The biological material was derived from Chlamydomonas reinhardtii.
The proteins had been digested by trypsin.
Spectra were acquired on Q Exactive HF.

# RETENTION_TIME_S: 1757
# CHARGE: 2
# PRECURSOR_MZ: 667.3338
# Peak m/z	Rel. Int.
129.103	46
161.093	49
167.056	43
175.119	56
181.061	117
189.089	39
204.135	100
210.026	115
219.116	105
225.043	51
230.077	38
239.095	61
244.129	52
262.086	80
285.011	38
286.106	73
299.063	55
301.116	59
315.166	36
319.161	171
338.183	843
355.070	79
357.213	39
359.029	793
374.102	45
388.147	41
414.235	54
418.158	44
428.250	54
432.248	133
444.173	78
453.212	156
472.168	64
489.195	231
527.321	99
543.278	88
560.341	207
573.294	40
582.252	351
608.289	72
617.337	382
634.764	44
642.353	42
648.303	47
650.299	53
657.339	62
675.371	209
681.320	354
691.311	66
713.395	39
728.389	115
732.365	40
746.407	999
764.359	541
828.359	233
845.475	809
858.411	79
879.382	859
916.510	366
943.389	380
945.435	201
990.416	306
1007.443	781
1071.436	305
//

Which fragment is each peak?
  204.135 y2 +GK
  319.161 y3 +D
  432.248 y4 +I
  560.341 y5 +K
  675.371 y6 +D
  746.407 y7 +A
  845.475 y8 +V
  916.510 y9 +A
  573.294 y11(2+) +DN
  189.089 b2 +TS
  418.158 b4 +DN
  489.195 b5 +A
  129.103 y1-H2O
  414.235 y4-H2O
  728.389 y7-H2O
  286.106 b3-H2O
  472.168 b5-NH3
  161.093 a2
  301.116 int(DNA)
  315.166 int(ADK)
  357.213 int(DKI)
  388.147 int(SDNA)
  428.250 int(ADKI)

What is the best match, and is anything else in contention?
TSDNAVADKIDGK (confident, 99%)
Apparently also in the isolation window: NM(ox)QDM(ox)VEDYR, charge 2, m/z 666.76; its peaks: y1 175.119, b2 262.086, y2 338.183, y3 453.212, y4 582.252, y5 681.320, y6 828.359, y7 943.389, y8 1071.436